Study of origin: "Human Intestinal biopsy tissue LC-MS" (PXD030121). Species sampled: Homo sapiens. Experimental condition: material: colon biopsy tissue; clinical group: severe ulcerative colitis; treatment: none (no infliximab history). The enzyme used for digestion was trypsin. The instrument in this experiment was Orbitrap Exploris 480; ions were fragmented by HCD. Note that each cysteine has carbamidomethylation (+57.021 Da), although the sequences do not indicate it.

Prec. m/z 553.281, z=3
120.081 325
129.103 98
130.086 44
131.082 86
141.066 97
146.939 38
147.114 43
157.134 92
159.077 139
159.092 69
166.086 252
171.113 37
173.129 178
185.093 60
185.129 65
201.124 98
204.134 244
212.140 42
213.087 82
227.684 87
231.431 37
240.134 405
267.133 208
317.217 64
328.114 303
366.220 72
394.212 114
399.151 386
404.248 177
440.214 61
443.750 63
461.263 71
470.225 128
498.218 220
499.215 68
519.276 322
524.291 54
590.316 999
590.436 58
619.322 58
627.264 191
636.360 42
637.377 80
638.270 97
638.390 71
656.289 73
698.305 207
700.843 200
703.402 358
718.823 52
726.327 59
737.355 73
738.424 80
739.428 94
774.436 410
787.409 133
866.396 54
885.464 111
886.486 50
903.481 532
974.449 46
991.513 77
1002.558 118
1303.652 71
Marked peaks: {"147.114": "y1", "204.134": "y2", "317.217": "y3", "404.248": "y4", "519.276": "y5", "590.316": "y6", "703.402": "y7", "774.436": "y8", "903.481": "y9", "1002.558": "y10", "1303.652": "y13", "700.843": "y14++", "159.077": "b2", "470.225": "b5", "656.289": "b7", "129.103": "y1-H2O", "130.086": "y1-NH3", "885.464": "y9-H2O", "141.066": "b2-H2O", "240.134": "b3-H2O", "638.270": "b7-H2O", "737.355": "b8-H2O", "866.396": "b9-H2O", "131.082": "a2", "157.134": "internal AL-CO", "171.113": "internal AV", "173.129": "internal TV-CO", "185.093": "internal PD-CO", "185.129": "internal AL", "201.124": "internal TV", "213.087": "internal PD", "328.114": "internal PDD", "399.151": "internal PDDA", "498.218": "internal PDDAV", "627.264": "internal PDDAVE"}
Leading candidate: GTVPDDAVEALADSLGK (very high, 99%)
Theoretical neutral mass: 1656.8206 Da | Explained intensity: 71% | Cleavages seen: 14 of 16 | Species: Homo sapiens